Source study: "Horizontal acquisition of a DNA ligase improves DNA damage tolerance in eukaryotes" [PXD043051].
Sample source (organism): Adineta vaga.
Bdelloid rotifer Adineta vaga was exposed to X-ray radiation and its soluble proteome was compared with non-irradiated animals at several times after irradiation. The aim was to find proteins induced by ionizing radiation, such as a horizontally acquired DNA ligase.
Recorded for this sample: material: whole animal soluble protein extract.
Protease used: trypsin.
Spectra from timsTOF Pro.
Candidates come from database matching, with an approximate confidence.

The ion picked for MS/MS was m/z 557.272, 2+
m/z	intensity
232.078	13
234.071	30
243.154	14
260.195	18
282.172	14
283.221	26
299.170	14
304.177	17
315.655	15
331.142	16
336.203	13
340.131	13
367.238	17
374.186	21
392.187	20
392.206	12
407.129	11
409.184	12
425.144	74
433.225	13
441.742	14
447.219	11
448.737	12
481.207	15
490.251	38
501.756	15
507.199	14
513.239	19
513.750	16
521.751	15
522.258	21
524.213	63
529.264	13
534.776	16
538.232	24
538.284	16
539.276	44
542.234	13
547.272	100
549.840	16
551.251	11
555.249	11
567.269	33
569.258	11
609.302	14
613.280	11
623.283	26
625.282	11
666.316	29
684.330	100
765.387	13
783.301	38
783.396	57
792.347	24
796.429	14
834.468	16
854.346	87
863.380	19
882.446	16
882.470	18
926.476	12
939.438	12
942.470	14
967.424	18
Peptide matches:
- AC(cam)VVHGN(deam)DLK (0.80)
Precursor neutral mass: 1112.529 Da
Peak assignments: y5 = 547.272 | y6 = 684.330 | b8 = 854.346 | int HGN(deam)D = 425.144 | y7 = 783.396 | a5 = 539.276 | y4 = 490.251 | b5 = 567.269 | y6-H2O = 666.316 | y9-NH3 2+ = 513.239 | y2 = 260.195 | y8 = 882.470 | b9 = 967.424 | b3 = 331.142 | y9 2+ = 521.751 | y8 2+ = 441.742 | int VVH = 336.203 | y8-NH3 2+ = 433.225 | y7-H2O = 765.387 | b2 = 232.078 | y5-H2O = 529.264 | y7 2+ = 392.206 | int VHGN(deam) = 409.184 | a9 = 939.438